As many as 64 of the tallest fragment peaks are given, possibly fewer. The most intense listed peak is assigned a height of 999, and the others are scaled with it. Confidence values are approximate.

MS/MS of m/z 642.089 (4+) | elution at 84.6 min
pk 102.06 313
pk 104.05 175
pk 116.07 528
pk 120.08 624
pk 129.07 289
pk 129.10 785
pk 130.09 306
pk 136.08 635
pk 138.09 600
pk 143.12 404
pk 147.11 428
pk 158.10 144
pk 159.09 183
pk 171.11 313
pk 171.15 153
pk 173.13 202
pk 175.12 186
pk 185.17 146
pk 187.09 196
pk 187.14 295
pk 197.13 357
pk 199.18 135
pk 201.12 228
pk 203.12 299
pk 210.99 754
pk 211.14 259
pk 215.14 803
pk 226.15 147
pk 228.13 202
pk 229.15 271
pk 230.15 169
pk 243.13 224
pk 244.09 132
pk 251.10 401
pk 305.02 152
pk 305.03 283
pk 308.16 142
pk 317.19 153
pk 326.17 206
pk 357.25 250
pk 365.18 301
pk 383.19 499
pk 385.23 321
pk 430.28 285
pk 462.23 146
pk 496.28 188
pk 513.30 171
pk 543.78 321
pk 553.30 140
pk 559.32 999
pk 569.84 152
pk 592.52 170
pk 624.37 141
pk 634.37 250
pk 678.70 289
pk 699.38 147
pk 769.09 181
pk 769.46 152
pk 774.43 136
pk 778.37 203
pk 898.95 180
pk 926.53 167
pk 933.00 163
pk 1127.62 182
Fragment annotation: 102.06: imm(E), 120.08: imm(F), 136.08: imm(Y), 173.13: a2, 175.12: y1, 201.12: b2, 228.13: AVG internal, 230.15: a3, 244.09: GAD internal, 317.19: y3, 385.23: y7^2+, 430.28: y4, 559.32: y5, 769.46: y7, 898.95: b17^2+, 1127.62: y10
Hits:
1. LSGFAVGADDYITKPFNPLELAAR (prob. 90%)
Modifications: none | Share of listed intensity explained: 27% | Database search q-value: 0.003 | Species: Bacillus subtilis | Residues the ladder does not order: L1-S2, G3-K14, P15-N17, P18-L19

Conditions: Sample species: Bacillus subtilis subsp. subtilis str. 168. The sample: strain: 168; material: cell debris (insoluble fraction); treatment: in-cell crosslinking with DSSO; fraction: SCX 3, SEC 7. Enzyme: trypsin. Note that the instrument was Q Exactive HF.